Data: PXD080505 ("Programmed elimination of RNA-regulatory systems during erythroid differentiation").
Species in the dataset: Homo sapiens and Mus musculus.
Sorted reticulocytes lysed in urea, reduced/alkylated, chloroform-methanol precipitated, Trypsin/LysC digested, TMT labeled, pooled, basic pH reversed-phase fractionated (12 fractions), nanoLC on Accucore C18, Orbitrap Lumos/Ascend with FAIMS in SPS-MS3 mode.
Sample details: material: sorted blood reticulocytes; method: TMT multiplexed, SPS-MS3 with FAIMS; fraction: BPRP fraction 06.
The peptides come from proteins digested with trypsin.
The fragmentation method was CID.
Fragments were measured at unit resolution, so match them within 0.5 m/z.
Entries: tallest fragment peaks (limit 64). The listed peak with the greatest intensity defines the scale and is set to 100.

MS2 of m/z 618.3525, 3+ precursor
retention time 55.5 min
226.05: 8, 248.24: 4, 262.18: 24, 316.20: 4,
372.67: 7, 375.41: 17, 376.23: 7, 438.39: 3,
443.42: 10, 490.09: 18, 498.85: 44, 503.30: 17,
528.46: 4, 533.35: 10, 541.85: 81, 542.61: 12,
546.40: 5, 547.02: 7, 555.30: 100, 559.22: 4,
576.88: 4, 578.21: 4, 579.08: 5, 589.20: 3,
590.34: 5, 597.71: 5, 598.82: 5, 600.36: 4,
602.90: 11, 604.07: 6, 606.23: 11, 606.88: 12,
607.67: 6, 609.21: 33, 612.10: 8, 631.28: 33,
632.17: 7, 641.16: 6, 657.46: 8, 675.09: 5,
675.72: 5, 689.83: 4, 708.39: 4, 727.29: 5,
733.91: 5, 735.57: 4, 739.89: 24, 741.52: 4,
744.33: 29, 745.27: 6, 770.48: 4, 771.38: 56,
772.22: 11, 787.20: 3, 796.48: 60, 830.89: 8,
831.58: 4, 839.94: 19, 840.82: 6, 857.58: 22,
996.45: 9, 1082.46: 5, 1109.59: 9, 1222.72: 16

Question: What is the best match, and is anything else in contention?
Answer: {"(tmt)-LGQENPQLLQQISR": "99%"}

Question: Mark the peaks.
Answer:
262.18,y2
316.20,y5^2
372.67,y6^2
375.41,y3
498.85,b7^2
503.30,y4
528.46,b3
541.85,y9^2
546.40,b8-18^2
555.30,b8^2
598.82,y10^2
602.90,b9-18^2
631.28,y5
632.17,y5+i
657.46,b4
739.89,b11^2
744.33,y6
745.27,y6+i
771.38,b5
772.22,b5+i
796.48,b12^2
839.94,b13^2
857.58,y7
996.45,b7
1109.59,b8
1222.72,b9

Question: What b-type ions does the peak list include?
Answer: b3, b4, b5, b7, b8, b9, b11, b12 and b13.

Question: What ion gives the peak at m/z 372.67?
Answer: The ion at m/z 372.67 is y6^2, corresponding to the last 6 residues (LQQISR), charge 2+.

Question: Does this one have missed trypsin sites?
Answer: Missed cleavages: none.